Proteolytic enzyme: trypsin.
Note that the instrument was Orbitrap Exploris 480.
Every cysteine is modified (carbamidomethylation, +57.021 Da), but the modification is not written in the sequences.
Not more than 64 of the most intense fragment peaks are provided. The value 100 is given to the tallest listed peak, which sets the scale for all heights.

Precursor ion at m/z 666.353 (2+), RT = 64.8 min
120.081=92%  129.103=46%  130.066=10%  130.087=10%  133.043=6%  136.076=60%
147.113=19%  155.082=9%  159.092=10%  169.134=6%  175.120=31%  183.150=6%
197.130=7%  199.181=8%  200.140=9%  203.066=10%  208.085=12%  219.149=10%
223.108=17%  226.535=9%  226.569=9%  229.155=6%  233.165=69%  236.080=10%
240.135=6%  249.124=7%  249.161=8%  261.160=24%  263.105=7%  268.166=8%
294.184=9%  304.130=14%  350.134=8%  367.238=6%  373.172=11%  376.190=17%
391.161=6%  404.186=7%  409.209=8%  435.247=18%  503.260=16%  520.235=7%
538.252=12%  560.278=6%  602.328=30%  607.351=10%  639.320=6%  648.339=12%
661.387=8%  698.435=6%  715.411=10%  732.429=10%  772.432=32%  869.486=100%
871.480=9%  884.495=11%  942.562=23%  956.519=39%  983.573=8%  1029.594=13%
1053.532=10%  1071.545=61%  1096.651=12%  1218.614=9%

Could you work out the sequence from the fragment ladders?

Precursor: m/z 666.353; charge: 2+; neutral mass: 1330.691 Da.

Take water plus a proton (19.018) as the start and read the y series from the C-terminus:
y1 175.120: +156.102 = R
y3 404.186: +229.066 = possibly D + N
y4 503.260: +99.074 = V
y5 602.328: +99.068 = V
y6 715.411: +113.083 = L/I
y7 772.432: +57.021 = G
y8 869.486: +97.054 = P
y9 956.519: +87.033 = S
y10 1071.545: +115.026 = D
y11 1218.614: +147.069 = F
Step from the last y ion to MH+: 113.08 = L/I

b ions read from the N-terminal end; the starting point is a proton (1.007):
b2 261.160: +260.153 = possibly F + L/I
b3 376.190: +115.030 = D
b5 560.278: +184.088 = possibly P + S

These steps get as far as LFDSPGLVV(229.066 Da)R, leaving the gaps open. I and L are not distinguished.

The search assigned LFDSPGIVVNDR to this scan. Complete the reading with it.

ND weighs 229.070, for the gap of 229.066.
Calculated mass 1330.688 Da; observed 1330.691 Da.

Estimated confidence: 99%
Matched peaks: 120.08 -> imm. F; 155.08 -> PG internal; 175.12 -> y1; 203.07 -> DS internal; 233.17 -> a2; 261.16 -> b2; 263.11 -> FD internal; 268.17 -> PGI internal; 350.13 -> FDS internal; 367.24 -> PGIV internal; 376.19 -> b3; 404.19 -> y3; 435.25 -> y8++; 503.26 -> y4; 560.28 -> b5; 602.33 -> y5; 715.41 -> y6; 772.43 -> y7; 869.49 -> y8; 956.52 -> y9; 1053.53 -> y10-H2O; 1071.55 -> y10; 1218.61 -> y11